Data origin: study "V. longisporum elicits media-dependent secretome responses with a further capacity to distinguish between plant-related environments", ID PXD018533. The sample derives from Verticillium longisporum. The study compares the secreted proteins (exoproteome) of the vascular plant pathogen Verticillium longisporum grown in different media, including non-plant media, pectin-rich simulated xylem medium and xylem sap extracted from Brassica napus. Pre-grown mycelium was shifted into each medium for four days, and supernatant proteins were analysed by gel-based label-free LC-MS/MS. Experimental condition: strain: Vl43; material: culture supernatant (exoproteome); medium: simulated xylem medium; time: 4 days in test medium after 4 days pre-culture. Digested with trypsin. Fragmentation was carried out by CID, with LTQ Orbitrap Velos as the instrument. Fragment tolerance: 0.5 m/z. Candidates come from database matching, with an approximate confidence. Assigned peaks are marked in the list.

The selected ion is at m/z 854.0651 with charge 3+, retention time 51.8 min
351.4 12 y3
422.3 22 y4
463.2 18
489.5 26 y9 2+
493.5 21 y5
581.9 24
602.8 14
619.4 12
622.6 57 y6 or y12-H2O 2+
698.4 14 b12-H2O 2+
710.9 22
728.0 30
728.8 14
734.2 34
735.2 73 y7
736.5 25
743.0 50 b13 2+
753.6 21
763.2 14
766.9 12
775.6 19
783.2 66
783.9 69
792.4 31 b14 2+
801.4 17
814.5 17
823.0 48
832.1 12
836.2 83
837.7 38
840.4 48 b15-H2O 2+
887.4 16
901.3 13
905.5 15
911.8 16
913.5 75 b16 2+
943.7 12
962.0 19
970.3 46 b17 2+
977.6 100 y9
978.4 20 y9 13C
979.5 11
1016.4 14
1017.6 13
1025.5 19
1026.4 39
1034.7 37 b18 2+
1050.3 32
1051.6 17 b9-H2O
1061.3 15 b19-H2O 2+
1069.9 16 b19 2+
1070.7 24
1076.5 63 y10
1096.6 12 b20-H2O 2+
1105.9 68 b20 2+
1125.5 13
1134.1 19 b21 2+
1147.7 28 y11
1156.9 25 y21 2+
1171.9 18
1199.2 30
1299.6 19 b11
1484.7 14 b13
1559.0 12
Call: TFDDGPHIWTENAVNQLEAAGM[Oxidation]K [near certain]
Mods: oxidation on M22
Molecular formula: C111H166N30O38S
Backbone bonds with an ion: 11 of 22
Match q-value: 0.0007
Peptide ends: one end was not made by the enzyme
Stretches of unproven order: T1-F2, D3-E11, N15-Q16, M22-K23